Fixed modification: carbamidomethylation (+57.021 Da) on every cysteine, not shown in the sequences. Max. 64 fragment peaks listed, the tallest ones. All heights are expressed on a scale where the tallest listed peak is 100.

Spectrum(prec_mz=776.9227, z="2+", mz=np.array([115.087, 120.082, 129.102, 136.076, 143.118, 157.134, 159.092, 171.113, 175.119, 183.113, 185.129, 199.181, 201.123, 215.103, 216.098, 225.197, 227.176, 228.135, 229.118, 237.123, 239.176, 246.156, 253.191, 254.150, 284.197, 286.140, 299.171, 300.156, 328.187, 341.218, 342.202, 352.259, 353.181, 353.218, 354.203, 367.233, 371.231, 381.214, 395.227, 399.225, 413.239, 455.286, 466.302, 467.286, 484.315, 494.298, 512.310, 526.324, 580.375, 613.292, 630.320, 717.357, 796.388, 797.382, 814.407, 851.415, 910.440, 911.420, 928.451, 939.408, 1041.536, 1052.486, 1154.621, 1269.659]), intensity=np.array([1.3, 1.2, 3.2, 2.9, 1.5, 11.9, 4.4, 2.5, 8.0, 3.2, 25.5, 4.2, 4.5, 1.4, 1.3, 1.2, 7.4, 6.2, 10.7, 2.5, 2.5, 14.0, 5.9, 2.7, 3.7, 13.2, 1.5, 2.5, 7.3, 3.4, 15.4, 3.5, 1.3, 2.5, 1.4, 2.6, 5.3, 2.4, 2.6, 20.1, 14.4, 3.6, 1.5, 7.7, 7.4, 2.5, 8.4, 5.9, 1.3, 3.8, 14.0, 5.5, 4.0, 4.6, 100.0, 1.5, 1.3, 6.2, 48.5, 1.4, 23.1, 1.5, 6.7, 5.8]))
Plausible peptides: {"LAVDLLNPSPASEAR": "99%"}
Mods: none | Molecular formula: C67H113N19O23 | Calculated monoisotopic mass: 1551.8257 Da | Matched intensity: 81% | Cleavages seen: 10 of 14 | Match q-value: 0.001 | Species: Neurospora crassa | Neutral mass: 1551.831 Da | Termini: one end was not made by the enzyme | Order taken from the database: L1-A2, P10-E13
Ion assignments:
int AV-CO	143.118
a2	157.134
int AV	171.113
y1	175.119
b2	185.129
int LL-CO	199.181
int DL-CO	201.123
int VD	215.103
int LL	227.176
int LN	228.135
int DL	229.118
y2	246.156
b3	284.197
int AVD	286.140
int VDL	328.187
int LLN	341.218
int DLL	342.202
int PSPA	353.181
a4	371.231
b4-H2O	381.214
b4	399.225
a5	484.315
b5-H2O	494.298
b5	512.310
y6-NH3	613.292
y6	630.320
y7	717.357
y8-NH3	797.382
y8	814.407
y9-H2O	910.440
y9-NH3	911.420
y9	928.451
y10	1041.536
y11	1154.621

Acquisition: The specimen is from Neurospora crassa. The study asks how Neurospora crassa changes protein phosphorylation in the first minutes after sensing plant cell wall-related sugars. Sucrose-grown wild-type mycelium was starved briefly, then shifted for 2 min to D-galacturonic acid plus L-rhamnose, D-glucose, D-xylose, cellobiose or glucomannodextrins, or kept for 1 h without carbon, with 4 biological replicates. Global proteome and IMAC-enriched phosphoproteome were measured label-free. Sample details: strain: FGSC 2489; genotype: wild type; medium: Vogel's salts, pre-grown on 2% sucrose; treatment: cellobiose; dose: 0.5%; time: 2 minute. Proteins were digested with trypsin. The instrument in this experiment was Q Exactive.